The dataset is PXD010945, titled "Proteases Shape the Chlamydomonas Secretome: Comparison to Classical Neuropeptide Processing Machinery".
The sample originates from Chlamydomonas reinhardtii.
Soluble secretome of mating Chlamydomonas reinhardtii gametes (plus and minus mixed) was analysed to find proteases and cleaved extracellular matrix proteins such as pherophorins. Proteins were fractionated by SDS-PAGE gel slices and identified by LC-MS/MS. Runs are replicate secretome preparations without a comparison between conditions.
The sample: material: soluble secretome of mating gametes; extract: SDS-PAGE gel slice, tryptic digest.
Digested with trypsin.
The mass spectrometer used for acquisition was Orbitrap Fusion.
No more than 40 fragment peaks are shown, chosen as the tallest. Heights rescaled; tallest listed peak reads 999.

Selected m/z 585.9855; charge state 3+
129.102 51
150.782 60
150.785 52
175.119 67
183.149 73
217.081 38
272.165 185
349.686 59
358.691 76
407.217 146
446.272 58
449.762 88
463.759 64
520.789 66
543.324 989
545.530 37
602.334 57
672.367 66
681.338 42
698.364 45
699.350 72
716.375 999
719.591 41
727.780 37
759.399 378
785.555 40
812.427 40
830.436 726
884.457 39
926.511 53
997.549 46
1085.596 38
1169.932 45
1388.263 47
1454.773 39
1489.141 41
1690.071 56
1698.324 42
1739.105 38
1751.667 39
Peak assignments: 175.12 y1+, 217.08 internal SE, 272.17 y5++, 349.69 b7-H2O++, 358.69 b7++, 407.22 b8++, 446.27 y4+, 463.76 b9++, 520.79 y10++, 543.32 y5+, 602.33 b6+, 672.37 y6+, 698.36 b7-H2O+, 699.35 b7-NH3+, 716.38 b7+, 759.40 y7+, 812.43 y8-H2O+, 830.44 y8+, 926.51 b9+, 997.55 b10+
ID: KMIGATNPLASEPGTIR
Certainty: near certain
Modified residues: none | Precursor error: -0.1 ppm | Matched intensity: 82% | Bond coverage: 9 of 16 | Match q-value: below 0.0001